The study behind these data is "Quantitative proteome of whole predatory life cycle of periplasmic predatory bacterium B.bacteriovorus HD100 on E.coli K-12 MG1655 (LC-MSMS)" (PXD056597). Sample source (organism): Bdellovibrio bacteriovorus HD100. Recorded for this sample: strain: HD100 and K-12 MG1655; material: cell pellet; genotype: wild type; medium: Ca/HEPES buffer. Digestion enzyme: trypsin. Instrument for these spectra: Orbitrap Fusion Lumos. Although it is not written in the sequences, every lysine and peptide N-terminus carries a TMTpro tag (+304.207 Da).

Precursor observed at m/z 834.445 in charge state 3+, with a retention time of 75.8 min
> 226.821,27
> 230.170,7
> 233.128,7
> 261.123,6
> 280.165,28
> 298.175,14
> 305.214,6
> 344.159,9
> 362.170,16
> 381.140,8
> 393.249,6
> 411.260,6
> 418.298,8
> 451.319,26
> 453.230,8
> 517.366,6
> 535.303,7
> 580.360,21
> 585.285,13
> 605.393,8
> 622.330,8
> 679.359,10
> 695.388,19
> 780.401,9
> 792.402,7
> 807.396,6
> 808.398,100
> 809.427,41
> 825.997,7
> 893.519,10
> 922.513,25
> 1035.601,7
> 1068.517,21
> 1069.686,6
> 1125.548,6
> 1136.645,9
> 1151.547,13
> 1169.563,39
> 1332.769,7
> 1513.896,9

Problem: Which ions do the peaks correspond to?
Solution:
233.128: PY-CO internal
261.123: PY internal
280.165: TPV-H2O internal
298.175: TPV internal
305.214: intact tag
344.159: PYT-H2O internal
362.170: PYT internal
411.260: PVTL internal
451.319: y1
535.303: b2
580.360: y2
622.330: b3
679.359: b4
695.388: y3
780.401: a5
792.402: y4-NH3
808.398: b5
809.427: y4
922.513: y5
1035.601: y6
1068.517: b7
1136.645: y7
1151.547: b8-H2O
1169.563: b8
1332.769: y9

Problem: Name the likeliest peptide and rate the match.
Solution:
1. TESGEPYTPVTLLNDEK (confidence 0.99)

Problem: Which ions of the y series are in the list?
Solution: y1, y2, y3, y4, y5, y6, y7 and y9.

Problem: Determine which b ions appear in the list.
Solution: b2, b3, b4, b5, b7 and b8.

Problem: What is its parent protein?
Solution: Penicillin-binding protein 1B (mrcB, Q6MI27), residues 514 to 530.

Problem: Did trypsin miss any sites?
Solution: None were missed.